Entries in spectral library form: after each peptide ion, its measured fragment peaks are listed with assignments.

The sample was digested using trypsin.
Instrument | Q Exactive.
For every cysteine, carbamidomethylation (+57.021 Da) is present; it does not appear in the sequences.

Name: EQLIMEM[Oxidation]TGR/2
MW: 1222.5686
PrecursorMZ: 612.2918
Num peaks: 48
157.096 27
159.112 13
169.097 15
171.111 20
173.127 57
175.118 63 y1
183.111 14
185.164 69
186.123 65
187.106 14
197.128 19
199.180 23
201.122 47
212.104 16
214.117 14
215.138 14
219.148 15
226.117 17
232.139 15 y2
235.106 16
240.096 73 b2-18
244.091 17
246.122 22
258.107 84 b2
265.084 21
285.009 17
353.180 81 b3-18
355.067 19
357.066 20
371.189 16 b3
375.223 28
479.195 17
501.310 25
609.264 19 y5
618.302 23
638.364 17
676.306 61 y6-64
740.300 100 y6
789.386 27 y7-64
853.383 60 y7
854.375 25
860.425 30
903.478 49
966.463 50 y8
967.480 19
1023.463 23
1185.606 24
1254.812 19
Estimated confidence: 95%

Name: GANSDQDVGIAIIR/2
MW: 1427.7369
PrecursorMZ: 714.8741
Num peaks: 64
157.060 7
174.086 7 internal NS-28
175.118 26 y1
184.070 6 internal NS-18
185.054 5
186.086 7 internal AN
187.106 5
202.081 18 internal NS
212.102 3
226.080 6 b3-17
229.117 3
230.113 6
242.148 8 internal GIA
243.108 17 b3
244.091 8 internal DQ
249.158 5
271.175 5 y2-17
277.117 3
285.117 7
288.201 20 y2
291.164 11
294.180 5
299.097 5 internal NSD-18
300.082 5
312.125 4 b4-18
317.107 5 internal NSD
330.138 8 b4
382.132 7
401.285 15 y3
404.249 5
410.129 6
427.155 8 b5-18
428.137 8 b5-17
445.166 8 b5
457.242 5
472.322 47 y4
556.204 5
560.191 5
585.406 10 y5
642.425 100 y6
653.211 5
671.231 3
700.326 7
703.366 10
718.369 14
732.377 4
741.493 48 y7
785.376 5
796.369 13
799.394 9
856.519 50 y8
863.394 9
914.422 7
967.554 11 y9-17
984.576 40 y9
1025.464 5
1042.472 5
1058.570 5
1094.517 3
1099.602 34 y10
1105.495 6
1153.531 8
1169.604 5 y11-17
1186.630 28 y11
Estimated confidence: 99%

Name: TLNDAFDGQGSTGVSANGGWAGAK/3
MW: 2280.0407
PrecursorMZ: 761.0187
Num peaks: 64
159.075 12
159.091 7 imm(W)
169.096 5
171.112 8
175.118 37
186.086 5
187.143 86 a2
197.127 5 b2-18
201.122 5 y2-17
215.101 5
215.138 30 b2
226.154 16
228.096 7
230.076 32
240.132 11
244.164 100
246.155 13
258.143 7 y3-17
275.170 18 y3
301.114 24 internal NDA
329.180 5 b3
346.207 22 y4
359.236 6
443.233 6
448.181 7 internal NDAF
461.235 5
474.265 12
480.207 5
506.258 7
515.245 6 b5
563.207 5
573.334 12
589.308 6 y6
644.373 43
646.332 21 y7
648.318 6
659.370 5
720.356 12
743.353 7 y8-17
743.864 5 y17-18(2+)
752.327 6
757.455 7
758.443 17
772.383 12
777.342 7 b7
831.402 22 y9
885.514 13
892.484 16
901.412 5 y10-17
904.486 11
918.437 60 y10
995.486 6
1000.488 20 y11-17
1057.489 6 y12-17
1062.519 7
1074.529 15 y12
1097.603 7
1099.567 7
1160.593 5
1175.560 6 y13
1176.610 5
1179.587 7
1277.525 83
1280.597 6
Estimated confidence: 99%

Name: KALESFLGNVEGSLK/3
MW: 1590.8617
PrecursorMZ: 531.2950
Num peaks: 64
159.090 13
169.096 5
170.059 14
171.112 11 internal LG
172.070 17 internal GN
173.127 13 internal SL-28
175.118 5
186.122 6 internal NV-28
187.143 5
201.122 6 internal SL
207.111 6
214.118 4 internal NV
226.117 13
229.116 5 internal VE
231.148 5
233.164 15 internal FL-28
243.132 5 internal LE
244.090 6
244.164 7
260.195 14 y2
261.158 6 internal FL
274.101 6 internal EGS
290.118 4
313.220 5 b3
347.228 6 y3
355.159 6
386.238 5 y4-18
387.173 15
404.196 5
404.247 58 y4
405.189 16
415.173 11
433.184 19
442.264 6 b4
451.194 17
454.273 4
479.188 93
486.263 11
511.281 17 b5-18
515.278 21 y5-18
529.298 32 b5
533.289 68 y5
563.285 4
604.269 5
622.275 5
630.346 4
632.359 34 y6
635.311 5
648.365 15 a6
658.353 25 b6-18
676.361 100 b6
706.414 11
746.399 19 y7
748.399 12
749.414 19
786.397 30 y8-17
789.448 10 b7
803.419 66 y8
846.462 16 b8
848.449 5
899.484 5 y9-17
916.504 5 y9
918.446 5
960.503 14 b9
Estimated confidence: 99%

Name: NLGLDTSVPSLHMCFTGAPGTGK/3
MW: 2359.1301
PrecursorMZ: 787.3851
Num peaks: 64
155.117 17
169.132 16 internal VP-28
171.111 13 internal LG
175.117 10
181.096 5
183.112 24 internal SL-18
187.142 19
197.127 14 internal VP
199.106 13
200.138 100 a2
200.156 5
201.121 11 internal SL
204.132 13 y2
211.106 22 b2-17
215.137 5
217.080 10 internal DT
226.118 5 internal GAP
228.133 88 b2
229.116 9 internal LD
237.122 6
265.117 9
268.127 5 b3-17
280.163 11 internal PSL-18
285.153 46 b3
286.102 9
294.179 11
298.175 20 internal PSL
313.147 4 internal PGTG
409.208 5 y9-18(2+)
427.216 15
441.244 13 y5-18
456.208 5
459.253 85 y5
526.283 13
527.277 4
549.278 11
587.308 6 y7
664.299 11
737.869 6
738.372 11
763.366 6 b14(2+)
780.865 46 y15(2+)
862.442 6
904.444 4
924.430 6 y18(2+)
924.931 11 y18(2+)+i
949.470 34
978.484 5
982.452 17
995.451 15 y10
1048.537 14
1066.996 12 y21(2+)
1102.477 20
1126.510 5 y11
1163.549 22
1263.560 12 y12
1276.638 11
1377.695 14
1505.663 5
1560.719 26 y15
1561.722 37 y15+i
1562.702 19
1675.750 6
1818.976 6
Estimated confidence: 99%

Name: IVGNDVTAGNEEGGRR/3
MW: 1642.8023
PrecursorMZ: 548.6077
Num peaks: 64
172.071 4 internal GN
173.092 2 internal TA
173.128 2 internal VT-28
175.119 11 y1
185.165 58 a2
187.108 3
187.144 3
197.128 6
201.123 3 internal VT
213.159 17 b2
215.139 5
230.077 2 internal ND
232.111 3
235.119 3
240.134 2
247.108 4
258.145 2
265.119 3
270.072 3
270.181 2 b3
272.170 2
287.098 18 internal GND
296.198 4
341.144 4
358.172 3
369.139 2
371.227 2
386.166 5 internal VGND
391.692 5
428.237 4 y4-17
445.263 5 y4
473.233 4
515.244 2
523.751 13 y10(2+)
573.286 29 y11(2+)
630.796 6 y12(2+)
633.765 3
648.283 3
685.328 3
686.325 4 y6-17
687.818 8 y13(2+)
698.813 2
707.328 4 y14-18(2+)
707.821 11 y14-17(2+)
716.331 100 y14(2+)
757.356 3 y15-17(2+)
757.848 2
765.866 32 y15(2+)
771.350 2
777.324 4
782.378 14
800.364 2 y7-17
836.349 4
855.456 3
857.385 6 y8-17
874.405 3 y8
890.400 4
928.421 7 y9-17
986.459 2
1029.468 10 y10-17
1046.505 3 y10
1257.549 3
1275.557 3
1276.579 2
Estimated confidence: 99%